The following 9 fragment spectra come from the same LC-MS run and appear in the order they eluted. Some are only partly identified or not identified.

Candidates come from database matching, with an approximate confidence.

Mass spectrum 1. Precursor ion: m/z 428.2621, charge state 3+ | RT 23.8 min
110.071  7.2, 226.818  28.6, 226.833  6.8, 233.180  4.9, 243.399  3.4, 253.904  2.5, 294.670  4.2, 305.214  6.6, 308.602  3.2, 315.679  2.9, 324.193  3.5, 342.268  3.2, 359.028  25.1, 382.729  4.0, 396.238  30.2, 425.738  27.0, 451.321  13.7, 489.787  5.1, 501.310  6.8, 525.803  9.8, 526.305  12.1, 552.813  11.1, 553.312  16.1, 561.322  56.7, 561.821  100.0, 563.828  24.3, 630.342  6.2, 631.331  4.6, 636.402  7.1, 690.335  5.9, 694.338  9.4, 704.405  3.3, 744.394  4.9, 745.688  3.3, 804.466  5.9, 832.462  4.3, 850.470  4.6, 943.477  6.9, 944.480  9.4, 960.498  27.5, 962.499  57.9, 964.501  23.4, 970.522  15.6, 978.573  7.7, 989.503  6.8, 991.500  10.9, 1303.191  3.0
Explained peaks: y1 451.321; y4 636.402; b2-NH3 501.310; tag ion 305.214; a6 804.466; b5-NH3 744.394; b6 832.462; b3++ 324.193; b4 704.405; b3-NH3++ 315.679
Putative IDs:
- [+304.2071]-RGEGGAK[+304.2071] [long shot]

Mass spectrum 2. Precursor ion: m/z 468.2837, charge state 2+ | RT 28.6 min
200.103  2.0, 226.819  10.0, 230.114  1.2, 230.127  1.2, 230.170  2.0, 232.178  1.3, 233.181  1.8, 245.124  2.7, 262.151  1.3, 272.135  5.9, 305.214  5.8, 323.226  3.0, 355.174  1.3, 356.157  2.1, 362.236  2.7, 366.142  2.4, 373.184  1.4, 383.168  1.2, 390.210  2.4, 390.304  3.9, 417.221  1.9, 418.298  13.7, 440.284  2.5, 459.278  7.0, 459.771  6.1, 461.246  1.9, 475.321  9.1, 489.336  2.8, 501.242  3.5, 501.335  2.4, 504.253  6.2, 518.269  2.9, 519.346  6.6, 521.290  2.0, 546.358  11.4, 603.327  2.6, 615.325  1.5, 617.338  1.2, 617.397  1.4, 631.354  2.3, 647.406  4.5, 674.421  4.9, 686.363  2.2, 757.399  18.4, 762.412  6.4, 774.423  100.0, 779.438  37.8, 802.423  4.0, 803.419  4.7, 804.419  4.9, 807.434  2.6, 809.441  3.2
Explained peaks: b3 546.358; b2 475.321; prec-H2O++ 459.278; prec-NH3++ 459.771; tag ion 305.214; b5 674.421; y2-NH3 245.124; y4 390.210; y5 461.246; y4-NH3 373.184; b4 617.397; y2 262.151
Putative IDs:
- [+304.2071]-AVAAGSR [toss-up]
- [+304.2071]-ITGAGGR [long shot]
More than one peptide fits the precursor and some of the fragments.

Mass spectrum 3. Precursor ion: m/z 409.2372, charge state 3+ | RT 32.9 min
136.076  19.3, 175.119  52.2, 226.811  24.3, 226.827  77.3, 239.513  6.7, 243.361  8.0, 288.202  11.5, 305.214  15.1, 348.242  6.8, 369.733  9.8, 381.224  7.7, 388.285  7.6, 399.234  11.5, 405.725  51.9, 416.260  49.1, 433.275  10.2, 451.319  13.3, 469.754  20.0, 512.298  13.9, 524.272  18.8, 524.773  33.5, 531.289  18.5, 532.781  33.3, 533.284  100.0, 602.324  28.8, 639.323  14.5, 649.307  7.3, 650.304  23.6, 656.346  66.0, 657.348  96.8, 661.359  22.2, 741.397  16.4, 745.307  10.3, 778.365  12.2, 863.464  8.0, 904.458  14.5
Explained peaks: y1 175.119; b4++ 405.725; y3 416.260; y5 602.324; b5++ 469.754; immonium Y 136.076; y4 531.289; y6-NH3 741.397; tag ion 305.214; y2 288.202; y3-NH3 399.234
Putative IDs:
- [+304.2071]-YRADQIR [very likely]
Molecular formula: C47[13C]7H89N15[15N]2O15; Backbone bonds with an ion: 5 of 6

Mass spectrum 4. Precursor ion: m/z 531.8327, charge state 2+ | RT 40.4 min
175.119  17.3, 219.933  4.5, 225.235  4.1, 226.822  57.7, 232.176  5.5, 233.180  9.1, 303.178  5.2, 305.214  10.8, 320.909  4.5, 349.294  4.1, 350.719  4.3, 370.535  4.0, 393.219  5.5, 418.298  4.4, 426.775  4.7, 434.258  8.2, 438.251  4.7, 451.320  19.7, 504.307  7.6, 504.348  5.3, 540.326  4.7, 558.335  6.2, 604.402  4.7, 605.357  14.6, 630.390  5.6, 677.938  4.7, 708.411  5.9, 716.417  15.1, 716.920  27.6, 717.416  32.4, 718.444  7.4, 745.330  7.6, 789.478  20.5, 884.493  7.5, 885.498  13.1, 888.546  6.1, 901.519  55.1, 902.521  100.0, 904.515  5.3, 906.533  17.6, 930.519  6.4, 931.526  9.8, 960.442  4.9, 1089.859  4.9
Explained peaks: b5 789.478; y1 175.119; b3 605.357; tag ion 305.214; b2 504.307; b4 718.444; b6 888.546; y6 630.390
Putative IDs:
- [+304.2071]-QATIAVR [likely]

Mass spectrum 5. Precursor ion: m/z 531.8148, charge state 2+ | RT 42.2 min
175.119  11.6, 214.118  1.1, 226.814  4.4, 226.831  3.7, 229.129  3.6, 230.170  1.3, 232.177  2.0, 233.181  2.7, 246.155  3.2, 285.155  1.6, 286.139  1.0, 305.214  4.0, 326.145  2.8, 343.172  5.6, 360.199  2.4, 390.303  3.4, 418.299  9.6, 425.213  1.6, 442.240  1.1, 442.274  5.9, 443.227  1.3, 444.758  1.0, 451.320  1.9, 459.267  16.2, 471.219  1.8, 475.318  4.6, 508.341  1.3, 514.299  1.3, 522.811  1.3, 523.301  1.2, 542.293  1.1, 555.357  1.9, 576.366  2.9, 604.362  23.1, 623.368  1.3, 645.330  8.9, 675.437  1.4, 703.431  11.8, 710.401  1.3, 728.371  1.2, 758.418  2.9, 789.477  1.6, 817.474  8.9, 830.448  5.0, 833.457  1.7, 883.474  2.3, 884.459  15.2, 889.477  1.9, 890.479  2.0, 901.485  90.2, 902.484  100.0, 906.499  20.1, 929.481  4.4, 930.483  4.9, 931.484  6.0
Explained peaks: b3 604.362; y4 459.267; b4 703.431; y1 175.119; b1 418.299; b5 817.474; y6 645.330; y3-NH3 343.172; b2 475.318; tag ion 305.214; y2-NH3 229.129; a1 390.303; y2 246.155; a3 576.366; y3 360.199; a5 789.477; int(VNA) 285.155; a4 675.437; prec-H2O++ 522.811; prec-NH3++ 523.301; y4-NH3 442.240; int(GEV) 286.139
Putative IDs:
- [+304.2071]-LGEVNAR [very likely]
Molecular formula: C39[13C]7H80N12[15N]2O14; Backbone bonds with an ion: 6 of 6

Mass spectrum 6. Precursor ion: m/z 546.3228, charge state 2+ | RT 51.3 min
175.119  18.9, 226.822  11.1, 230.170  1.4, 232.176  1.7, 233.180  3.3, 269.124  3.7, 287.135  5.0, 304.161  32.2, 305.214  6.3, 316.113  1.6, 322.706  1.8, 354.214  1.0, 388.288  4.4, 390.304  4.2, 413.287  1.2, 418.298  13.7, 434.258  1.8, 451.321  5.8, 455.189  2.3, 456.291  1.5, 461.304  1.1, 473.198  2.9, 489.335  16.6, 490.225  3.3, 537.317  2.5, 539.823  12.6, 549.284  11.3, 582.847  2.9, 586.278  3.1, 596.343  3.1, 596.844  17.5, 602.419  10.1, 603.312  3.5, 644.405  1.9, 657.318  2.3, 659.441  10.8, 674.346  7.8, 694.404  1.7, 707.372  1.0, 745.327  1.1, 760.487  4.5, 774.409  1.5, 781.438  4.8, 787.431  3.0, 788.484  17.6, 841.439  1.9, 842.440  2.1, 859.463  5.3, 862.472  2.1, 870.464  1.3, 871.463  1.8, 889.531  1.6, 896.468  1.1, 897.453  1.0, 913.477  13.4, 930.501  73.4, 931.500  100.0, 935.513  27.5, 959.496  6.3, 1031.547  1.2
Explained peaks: y2 304.161; y1 175.119; b5 788.484; b2 489.335; b1 418.298; b4 659.441; b3 602.419; y6 674.346; tag ion 305.214; y2-NH3 287.135; a5 760.487; a1 390.304; y5 603.312; y4 490.225; y5-NH3 586.278; y4-NH3 473.198; prec-H2O++ 537.317; y6-NH3 657.318; int(GEE) 316.113
Putative IDs:
- [+304.2071]-LALGEER [very likely]
Molecular formula: C41[13C]7H83N11[15N]2O15; Backbone bonds with an ion: 6 of 6

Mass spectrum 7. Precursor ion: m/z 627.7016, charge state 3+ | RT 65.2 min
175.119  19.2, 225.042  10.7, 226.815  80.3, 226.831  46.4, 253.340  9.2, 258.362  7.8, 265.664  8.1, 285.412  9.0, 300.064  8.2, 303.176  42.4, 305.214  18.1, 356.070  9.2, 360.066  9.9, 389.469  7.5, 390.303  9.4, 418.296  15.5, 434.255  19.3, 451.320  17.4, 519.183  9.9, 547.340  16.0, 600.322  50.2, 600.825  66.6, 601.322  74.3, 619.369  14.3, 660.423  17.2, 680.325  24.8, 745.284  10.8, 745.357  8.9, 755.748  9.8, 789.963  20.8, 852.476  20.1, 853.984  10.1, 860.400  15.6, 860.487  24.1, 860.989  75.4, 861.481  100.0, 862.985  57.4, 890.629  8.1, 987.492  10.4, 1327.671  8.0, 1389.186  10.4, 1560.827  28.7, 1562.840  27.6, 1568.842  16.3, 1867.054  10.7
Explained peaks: y3 303.176; b8++ 789.963; y1 175.119; tag ion 305.214; b3 660.423; b2 547.340; b1 418.296; b10++ 853.984; a1 390.303
Putative IDs:
- [+304.2071]-IELIEEK[+304.2071]DAGR [toss-up]

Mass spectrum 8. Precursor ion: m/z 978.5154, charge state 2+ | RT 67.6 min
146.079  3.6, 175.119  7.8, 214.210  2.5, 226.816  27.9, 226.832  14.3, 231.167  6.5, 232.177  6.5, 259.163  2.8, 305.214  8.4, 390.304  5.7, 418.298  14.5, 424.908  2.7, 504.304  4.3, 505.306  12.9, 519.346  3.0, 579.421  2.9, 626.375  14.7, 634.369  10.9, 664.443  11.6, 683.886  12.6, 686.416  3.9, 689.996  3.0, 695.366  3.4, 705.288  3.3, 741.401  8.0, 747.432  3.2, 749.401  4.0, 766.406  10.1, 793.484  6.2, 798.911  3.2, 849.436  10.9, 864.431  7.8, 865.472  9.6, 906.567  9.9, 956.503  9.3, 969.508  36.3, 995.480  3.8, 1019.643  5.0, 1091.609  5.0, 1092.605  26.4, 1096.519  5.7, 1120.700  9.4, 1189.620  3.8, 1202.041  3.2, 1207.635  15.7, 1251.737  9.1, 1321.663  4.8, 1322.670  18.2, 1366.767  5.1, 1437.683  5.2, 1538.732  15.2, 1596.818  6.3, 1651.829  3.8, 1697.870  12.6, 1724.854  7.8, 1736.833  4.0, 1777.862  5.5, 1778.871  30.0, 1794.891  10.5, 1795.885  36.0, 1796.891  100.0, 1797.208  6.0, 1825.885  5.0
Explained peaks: prec-H2O++ 969.508; y13 1538.732; b1 418.298; b3 634.369; tag ion 305.214; y1 175.119; a1 390.304; y12 1437.683; b2 519.346
Putative IDs:
- [+304.2071]-LTDAGEVWRQYASR [toss-up]

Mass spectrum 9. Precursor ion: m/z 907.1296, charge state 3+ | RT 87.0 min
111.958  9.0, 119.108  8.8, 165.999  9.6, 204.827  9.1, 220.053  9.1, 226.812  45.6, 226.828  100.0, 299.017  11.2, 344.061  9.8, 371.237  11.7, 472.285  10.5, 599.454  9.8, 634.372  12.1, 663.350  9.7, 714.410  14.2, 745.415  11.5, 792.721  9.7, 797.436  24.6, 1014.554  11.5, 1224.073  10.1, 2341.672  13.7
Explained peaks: b4 797.436; y6 714.410; b3 634.372; y3 371.237; y10 1014.554; y4 472.285
Putative IDs:
- [+304.2071]-ESLYLADEVFM[+15.9949]SGTAAEITPVR [very likely]
Molecular formula: C114[13C]7H192N26[15N]2O40S; Backbone bonds with an ion: 6 of 21

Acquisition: For digestion, trypsin was used. Instrument used: Orbitrap Fusion Lumos.